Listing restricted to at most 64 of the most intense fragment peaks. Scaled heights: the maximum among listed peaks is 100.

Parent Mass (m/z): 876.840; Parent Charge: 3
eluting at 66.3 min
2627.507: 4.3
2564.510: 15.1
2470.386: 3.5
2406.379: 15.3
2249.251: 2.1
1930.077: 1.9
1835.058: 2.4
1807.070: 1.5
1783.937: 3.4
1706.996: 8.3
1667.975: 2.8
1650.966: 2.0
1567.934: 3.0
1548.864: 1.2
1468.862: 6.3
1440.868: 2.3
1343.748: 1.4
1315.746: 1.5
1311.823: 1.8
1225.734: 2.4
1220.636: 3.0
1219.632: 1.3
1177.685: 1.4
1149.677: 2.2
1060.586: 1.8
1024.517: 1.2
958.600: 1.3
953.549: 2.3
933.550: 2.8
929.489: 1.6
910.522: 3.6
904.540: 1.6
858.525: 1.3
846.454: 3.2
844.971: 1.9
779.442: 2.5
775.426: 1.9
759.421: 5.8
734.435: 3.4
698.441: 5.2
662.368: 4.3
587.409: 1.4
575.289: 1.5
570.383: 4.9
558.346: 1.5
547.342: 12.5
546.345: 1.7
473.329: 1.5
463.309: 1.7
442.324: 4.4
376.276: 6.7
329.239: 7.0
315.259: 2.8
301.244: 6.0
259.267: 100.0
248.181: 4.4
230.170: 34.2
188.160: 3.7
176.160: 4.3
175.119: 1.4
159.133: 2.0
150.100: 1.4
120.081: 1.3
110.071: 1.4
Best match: [+229.1629]-EK[+229.1629]LEEFK[+229.1629]DQALM[+15.9949]SK[+229.1629], fairly confident, 90%
Molecular formula: C106[13C]16H202N22[15N]4O34S; Monoisotopic mass: 2627.5016 Da; Explained intensity: 18%; Backbone bonds with an ion: 6 of 13; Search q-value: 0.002; Taxon: Bacillus subtilis; Precursor neutral mass: 2627.498 Da; Order not fixed by the main ion series: E1-E4, E5-D8, L11-M12
Peak identities: 120.081 imm. F; 230.170 whole tag; 376.276 y1; 463.309 y2; 546.345 y3-CH4SO; 858.525 y6-CH4SO; 953.549 b10²⁺; 958.600 b4; 1706.996 b8; 1807.070 a9; 1835.058 b9

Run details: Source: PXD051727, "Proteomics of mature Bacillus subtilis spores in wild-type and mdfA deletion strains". The sample is from Bacillus subtilis PY79. Digest: trypsin. Recorded on Orbitrap Fusion.